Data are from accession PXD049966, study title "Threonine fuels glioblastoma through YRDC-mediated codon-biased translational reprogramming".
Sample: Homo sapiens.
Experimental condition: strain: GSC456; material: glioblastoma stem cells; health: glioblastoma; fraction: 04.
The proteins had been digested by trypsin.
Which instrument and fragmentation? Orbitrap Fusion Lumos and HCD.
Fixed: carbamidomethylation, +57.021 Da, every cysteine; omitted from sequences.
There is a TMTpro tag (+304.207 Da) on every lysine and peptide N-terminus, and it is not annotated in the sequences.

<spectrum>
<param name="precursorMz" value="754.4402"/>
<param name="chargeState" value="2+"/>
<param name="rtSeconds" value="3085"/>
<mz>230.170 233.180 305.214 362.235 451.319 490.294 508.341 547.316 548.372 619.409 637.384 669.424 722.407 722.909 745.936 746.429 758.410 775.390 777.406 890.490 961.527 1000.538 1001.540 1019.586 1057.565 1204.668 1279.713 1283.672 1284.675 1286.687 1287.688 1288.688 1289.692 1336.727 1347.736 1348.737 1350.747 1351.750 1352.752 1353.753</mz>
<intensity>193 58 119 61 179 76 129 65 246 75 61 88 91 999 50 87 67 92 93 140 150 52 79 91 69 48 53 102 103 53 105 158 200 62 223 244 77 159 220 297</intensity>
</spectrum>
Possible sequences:
#1 GQGPNLEGK [99%]
Mods: only the fixed ones
Explained intensity: 16%
Bonds covered: 7 of 8
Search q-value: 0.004
Protein: Nestin (NES, P48681)
Location: 1537-1545
Taxon: Homo sapiens
Specificity: one end was not made by the enzyme
Order not shown by the fragments: P4-N5
Fragment ions:
| m/z | ion |
|---|---|
| 451.32 | y1 |
| 508.34 | y2 |
| 305.21 | cleaved tag |
| 490.29 | b2 |
| 1057.57 | b8 |
| 758.41 | b5 |
| 547.32 | b3 |
| 362.24 | b1 |
| 637.38 | y3 |
| 1000.54 | b7 |